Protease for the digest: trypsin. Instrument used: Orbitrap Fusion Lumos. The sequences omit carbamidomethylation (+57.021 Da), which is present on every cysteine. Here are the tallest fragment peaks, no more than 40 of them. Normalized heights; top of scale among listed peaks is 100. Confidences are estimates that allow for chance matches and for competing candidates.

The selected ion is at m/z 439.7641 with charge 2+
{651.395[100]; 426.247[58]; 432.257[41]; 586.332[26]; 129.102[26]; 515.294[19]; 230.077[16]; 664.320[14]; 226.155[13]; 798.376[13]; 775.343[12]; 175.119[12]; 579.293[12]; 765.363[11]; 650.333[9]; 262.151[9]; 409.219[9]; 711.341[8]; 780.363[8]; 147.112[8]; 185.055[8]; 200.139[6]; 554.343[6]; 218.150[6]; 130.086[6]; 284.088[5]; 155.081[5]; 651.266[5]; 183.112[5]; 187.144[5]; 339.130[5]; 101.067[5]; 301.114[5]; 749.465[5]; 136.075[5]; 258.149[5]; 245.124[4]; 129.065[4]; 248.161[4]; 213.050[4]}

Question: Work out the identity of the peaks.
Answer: {"b2": 129.065, "y1": 175.119, "a3": 200.139, "y4-NH3": 409.219, "y4": 426.247, "y5": 554.343, "y6": 651.395}

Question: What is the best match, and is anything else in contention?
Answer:
1. GAVPKPGPR	secure, 99%